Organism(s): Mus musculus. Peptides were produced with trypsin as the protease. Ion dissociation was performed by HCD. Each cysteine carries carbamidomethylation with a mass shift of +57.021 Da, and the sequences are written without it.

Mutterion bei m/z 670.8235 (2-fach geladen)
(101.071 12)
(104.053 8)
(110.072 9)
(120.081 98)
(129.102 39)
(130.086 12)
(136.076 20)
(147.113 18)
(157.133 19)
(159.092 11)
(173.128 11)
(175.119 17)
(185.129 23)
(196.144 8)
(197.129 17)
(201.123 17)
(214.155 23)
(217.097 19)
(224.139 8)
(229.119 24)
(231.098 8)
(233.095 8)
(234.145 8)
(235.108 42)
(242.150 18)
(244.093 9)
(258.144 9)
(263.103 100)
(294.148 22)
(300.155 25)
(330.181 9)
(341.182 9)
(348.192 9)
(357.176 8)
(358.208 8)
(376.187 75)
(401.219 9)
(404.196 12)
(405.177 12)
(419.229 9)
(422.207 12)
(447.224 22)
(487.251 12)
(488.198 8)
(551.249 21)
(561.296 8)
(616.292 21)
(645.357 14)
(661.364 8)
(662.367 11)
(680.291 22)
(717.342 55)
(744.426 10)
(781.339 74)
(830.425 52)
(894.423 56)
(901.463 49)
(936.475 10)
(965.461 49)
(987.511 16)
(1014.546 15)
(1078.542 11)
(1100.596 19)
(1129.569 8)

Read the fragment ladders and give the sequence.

Precursor at m/z 670.8235 and 2+, hence neutral mass 1339.632 Da.

y series, C-terminal residue first, counted from water plus a proton (19.018):
y1 147.113: +128.095 = K
y2 294.148: +147.035 = M(+15.99)
y3 422.207: +128.059 = Q
y4 551.249: +129.042 = E
y5 680.291: +129.042 = E
y6 781.339: +101.048 = T
y7 894.423: +113.084 = L/I
y8 965.461: +71.038 = A
y9 1078.542: +113.081 = L/I
Delta (MH+ - last y): 262.10 = a gap consistent with D + F, or M + M

Beginning at a proton (1.007), read the b ions from the N-terminus:
b2 263.103: +262.096 = a gap consistent with D + F, or M + M
b3 376.187: +113.084 = L/I
b4 447.224: +71.037 = A

Together the steps give <262.096>LALTEEQM(ox)K, with each open stretch written as its mass. L is written for L/I.

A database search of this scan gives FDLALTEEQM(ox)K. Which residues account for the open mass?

Gap 262.096 -> FD (262.095)
Calculated mass 1339.633 Da; observed 1339.632 Da.

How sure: 99%
What each peak is: 147.113 y1, 294.148 y2, 422.207 y3, 551.249 y4, 680.291 y5, 781.339 y6, 894.423 y7, 965.461 y8, 1078.542 y9, 263.103 b2, 376.187 b3, 447.224 b4, 129.102 y1-18, 130.086 y1-17, 358.208 y3-64, 404.196 y3-18, 405.177 y3-17, 487.251 y4-64, 616.292 y5-64, 717.342 y6-64, 830.425 y7-64, 901.463 y8-64, 1014.546 y9-64, 1129.569 y10-64, 235.108 a2, 348.192 a3, 419.229 a4, 157.133 int(LA-28), 185.129 int(LA), 201.123 int(DL-28), 229.119 int(DL), 231.098 int(TE), 300.155 int(DLA), 488.198 int(TEEQ), 101.071 imm(Q), 104.053 imm(M), 120.081 imm(F)